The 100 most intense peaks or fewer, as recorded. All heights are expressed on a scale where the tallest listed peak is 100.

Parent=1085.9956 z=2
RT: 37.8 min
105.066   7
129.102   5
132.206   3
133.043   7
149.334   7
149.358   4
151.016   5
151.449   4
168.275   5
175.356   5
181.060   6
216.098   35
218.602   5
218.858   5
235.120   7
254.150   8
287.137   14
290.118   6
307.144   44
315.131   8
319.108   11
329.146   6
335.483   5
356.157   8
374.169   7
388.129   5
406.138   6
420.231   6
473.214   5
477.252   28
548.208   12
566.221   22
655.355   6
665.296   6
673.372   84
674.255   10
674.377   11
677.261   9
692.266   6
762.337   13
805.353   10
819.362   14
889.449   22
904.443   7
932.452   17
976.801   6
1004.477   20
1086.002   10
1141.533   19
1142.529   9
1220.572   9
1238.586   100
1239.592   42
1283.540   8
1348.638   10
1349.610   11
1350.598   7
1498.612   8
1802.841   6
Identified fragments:
129.102	y1-H2O
133.043	immonium C(cam)
216.098	b2
235.120	internal PH
254.150	internal PVG
287.137	b3
290.118	y2-NH3
307.144	y2
319.108	internal SC[+57.0215]A
356.157	b4-H2O
374.169	b4
406.138	internal ASSC[+57.0215]
420.231	y3
477.252	y4
566.221	internal PHDSE
673.372	y6
674.255	b7-H2O
674.377	y6 isotope
692.266	b7
805.353	b8
889.449	y8
1004.477	y9
1086.002	precursor 2+
1141.533	y10
1142.529	y10 isotope
1220.572	y11-H2O
1238.586	y11
1239.592	y11 isotope
1348.638	y12-H2O
1349.610	y12-NH3
1498.612	b14
Shortlist:
* SQASSC[+57.0215]ALQPHDSEPVGLC[+57.0215]K | confident
PTMs: carbamidomethylation on C6 and carbamidomethylation on C19
Calculated monoisotopic mass: 2169.9783 Da
Intensity explained: 75%
Bonds covered: 13 of 19
Taxon: Zalophus californianus
Measured neutral mass: 2169.977 Da

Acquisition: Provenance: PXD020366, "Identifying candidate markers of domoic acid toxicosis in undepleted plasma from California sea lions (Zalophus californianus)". Sample origin: Zalophus californianus. Sample details: material: plasma, undepleted. Digestion: trypsin. Run on Orbitrap Fusion Lumos.